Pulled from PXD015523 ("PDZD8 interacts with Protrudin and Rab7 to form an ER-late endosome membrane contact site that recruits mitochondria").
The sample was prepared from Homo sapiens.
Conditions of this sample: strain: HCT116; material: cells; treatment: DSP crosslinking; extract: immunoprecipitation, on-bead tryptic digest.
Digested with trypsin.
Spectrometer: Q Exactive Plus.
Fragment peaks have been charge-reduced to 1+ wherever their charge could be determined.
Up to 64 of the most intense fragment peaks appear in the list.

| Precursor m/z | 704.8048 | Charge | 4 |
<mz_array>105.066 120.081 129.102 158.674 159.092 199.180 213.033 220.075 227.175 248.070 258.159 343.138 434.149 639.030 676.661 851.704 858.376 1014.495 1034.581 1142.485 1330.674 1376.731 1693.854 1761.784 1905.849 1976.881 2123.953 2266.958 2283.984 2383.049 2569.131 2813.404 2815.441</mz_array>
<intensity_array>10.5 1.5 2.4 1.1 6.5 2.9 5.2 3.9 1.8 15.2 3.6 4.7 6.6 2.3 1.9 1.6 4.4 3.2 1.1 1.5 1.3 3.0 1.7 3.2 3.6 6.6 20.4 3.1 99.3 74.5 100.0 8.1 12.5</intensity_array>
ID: SC[Carbamidomethyl]WVC[Carbamidomethyl]FATDEDDRTAEWVRPC[Carbamidomethyl]R, 0.90
Modified residues: carbamidomethylation on C2, carbamidomethylation on C5 and carbamidomethylation on C21
Monoisotopic mass: 2815.1901 Da
Intensity explained: 82%
Cleavages seen: 7 of 21
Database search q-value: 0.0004
Protein match: E3 ubiquitin-protein ligase MARCHF5 (MARCHF5, Q9NX47)
Location: 13-34
Species: Homo sapiens
Precursor neutral mass: 2815.190 Da
Fragment annotation: 1330.674 y10, 1905.849 y15, 1976.881 y16, 2123.953 y17, 2283.984 y18, 1142.485 y18(2+), 2383.049 y19, 2569.131 y20, 248.070 b2, 434.149 b3, 2266.958 y18-NH3, 220.075 a2, 120.081 imm(F), 159.092 imm(W)